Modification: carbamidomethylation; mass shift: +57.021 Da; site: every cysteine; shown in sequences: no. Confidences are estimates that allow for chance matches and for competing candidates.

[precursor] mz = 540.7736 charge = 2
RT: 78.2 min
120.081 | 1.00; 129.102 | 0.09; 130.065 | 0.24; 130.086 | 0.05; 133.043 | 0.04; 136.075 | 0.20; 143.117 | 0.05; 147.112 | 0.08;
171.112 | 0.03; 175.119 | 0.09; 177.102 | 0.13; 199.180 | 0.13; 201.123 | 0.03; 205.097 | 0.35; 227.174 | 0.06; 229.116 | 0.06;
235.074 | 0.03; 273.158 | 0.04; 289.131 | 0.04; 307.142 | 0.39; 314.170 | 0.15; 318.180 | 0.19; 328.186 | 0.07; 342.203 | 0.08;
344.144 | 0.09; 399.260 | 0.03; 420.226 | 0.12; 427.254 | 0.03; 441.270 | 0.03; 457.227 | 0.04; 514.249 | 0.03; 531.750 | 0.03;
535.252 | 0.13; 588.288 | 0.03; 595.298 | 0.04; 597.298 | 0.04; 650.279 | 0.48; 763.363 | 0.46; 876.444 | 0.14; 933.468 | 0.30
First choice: FGLIN[Deamidated]DICK, probability 0.99
Explained intensity: 81%
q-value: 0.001
Measured neutral mass: 1079.533 Da
Ions assigned: imm(F) = 120.081 | y5 = 650.279 | y6 = 763.363 | y2 = 307.142 | b2 = 205.097 | y8 = 933.468 | b3 = 318.180 | y7 = 876.444 | LI-CO internal = 199.180 | a2 = 177.102 | y4 = 535.252 | y3 = 420.226 | IN[Deamidated]D internal = 344.144 | y1-H2O = 129.102 | LIN[Deamidated] internal = 342.203 | y1 = 147.112 | LI internal = 227.174 | IN[Deamidated] internal = 229.116 | GL-CO internal = 143.117 | y1-NH3 = 130.086 | y2-H2O = 289.131 | LIN[Deamidated]D internal = 457.227 | imm(C(cam)) = 133.043 | GL internal = 171.112 | IN[Deamidated]-CO internal = 201.123

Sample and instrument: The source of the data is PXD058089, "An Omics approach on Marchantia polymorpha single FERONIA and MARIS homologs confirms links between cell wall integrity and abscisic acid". In terms of species, the sample is from Marchantia polymorpha. enzyme=trypsin. The instrument in this experiment was Q Exactive Plus; ions were fragmented by HCD.